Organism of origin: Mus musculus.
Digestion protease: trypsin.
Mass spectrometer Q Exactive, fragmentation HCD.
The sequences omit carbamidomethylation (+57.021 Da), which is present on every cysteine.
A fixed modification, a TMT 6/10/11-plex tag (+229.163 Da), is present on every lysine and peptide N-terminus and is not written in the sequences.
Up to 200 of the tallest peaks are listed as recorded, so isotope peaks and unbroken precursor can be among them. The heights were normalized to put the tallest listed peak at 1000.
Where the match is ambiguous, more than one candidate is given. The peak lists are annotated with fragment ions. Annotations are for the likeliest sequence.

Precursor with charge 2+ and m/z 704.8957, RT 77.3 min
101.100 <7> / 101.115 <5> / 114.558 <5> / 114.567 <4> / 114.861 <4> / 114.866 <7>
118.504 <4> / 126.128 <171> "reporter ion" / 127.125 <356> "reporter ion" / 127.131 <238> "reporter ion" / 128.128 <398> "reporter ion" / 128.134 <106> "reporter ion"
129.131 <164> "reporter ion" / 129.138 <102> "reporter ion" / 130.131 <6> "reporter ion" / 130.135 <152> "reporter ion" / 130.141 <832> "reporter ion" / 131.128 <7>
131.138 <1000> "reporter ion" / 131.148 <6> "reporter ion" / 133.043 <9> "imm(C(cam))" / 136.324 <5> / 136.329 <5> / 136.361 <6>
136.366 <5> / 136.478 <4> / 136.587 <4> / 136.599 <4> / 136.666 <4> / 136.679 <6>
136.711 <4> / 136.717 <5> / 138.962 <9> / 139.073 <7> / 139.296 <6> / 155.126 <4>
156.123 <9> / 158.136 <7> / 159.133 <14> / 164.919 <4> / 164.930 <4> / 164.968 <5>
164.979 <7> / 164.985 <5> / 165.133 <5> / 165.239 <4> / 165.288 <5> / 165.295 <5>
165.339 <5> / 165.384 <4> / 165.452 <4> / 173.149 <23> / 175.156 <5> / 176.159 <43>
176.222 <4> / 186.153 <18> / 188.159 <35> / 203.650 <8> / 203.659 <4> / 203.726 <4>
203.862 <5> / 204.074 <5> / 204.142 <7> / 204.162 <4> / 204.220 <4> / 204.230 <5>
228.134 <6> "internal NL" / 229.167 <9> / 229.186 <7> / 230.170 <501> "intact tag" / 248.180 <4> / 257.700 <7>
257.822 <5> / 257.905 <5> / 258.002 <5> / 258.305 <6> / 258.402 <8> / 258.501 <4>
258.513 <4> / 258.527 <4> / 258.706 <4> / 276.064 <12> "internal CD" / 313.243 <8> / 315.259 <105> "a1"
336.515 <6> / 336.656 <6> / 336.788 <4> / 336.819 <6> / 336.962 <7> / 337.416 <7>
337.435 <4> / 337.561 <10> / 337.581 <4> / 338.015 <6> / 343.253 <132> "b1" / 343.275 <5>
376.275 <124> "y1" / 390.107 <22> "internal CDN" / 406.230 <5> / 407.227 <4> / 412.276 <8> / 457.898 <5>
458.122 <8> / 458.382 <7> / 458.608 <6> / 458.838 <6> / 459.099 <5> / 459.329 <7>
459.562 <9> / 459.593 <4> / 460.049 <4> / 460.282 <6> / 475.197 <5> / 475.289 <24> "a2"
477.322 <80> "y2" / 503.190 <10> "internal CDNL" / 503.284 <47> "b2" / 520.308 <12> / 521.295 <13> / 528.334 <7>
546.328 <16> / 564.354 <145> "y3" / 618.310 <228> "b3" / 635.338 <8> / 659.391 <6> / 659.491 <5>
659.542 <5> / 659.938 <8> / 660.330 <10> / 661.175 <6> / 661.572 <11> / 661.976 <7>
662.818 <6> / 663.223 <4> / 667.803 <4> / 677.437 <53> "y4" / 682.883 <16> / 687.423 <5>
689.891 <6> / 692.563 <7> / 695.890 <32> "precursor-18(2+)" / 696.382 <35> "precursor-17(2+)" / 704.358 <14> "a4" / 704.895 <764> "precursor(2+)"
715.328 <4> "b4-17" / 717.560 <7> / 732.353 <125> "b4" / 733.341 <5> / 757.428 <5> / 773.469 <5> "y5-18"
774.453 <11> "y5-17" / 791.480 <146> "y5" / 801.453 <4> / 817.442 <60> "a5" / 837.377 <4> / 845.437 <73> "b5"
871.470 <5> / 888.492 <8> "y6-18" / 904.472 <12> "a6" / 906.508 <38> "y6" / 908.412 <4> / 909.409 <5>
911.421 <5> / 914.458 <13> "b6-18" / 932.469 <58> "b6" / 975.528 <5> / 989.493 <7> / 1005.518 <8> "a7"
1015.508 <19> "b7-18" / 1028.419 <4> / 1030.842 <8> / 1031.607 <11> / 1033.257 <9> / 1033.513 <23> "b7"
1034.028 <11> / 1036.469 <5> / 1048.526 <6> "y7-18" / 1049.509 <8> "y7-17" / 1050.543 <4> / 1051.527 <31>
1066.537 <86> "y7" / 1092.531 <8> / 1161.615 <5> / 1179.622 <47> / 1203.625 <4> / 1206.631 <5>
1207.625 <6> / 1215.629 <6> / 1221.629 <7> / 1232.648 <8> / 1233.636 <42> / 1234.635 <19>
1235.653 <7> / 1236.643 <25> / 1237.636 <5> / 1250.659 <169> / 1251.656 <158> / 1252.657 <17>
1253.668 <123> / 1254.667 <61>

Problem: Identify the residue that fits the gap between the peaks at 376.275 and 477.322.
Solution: They sit 101.047 apart, and that matches threonine (T) (residue mass 101.048).

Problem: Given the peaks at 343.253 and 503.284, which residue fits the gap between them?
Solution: Gap of 160.031 observed, consistent with residue mass 160.031 for cysteine (C) with carbamidomethylation.

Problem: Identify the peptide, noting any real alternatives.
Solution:
1. LCDNLSTK - 99%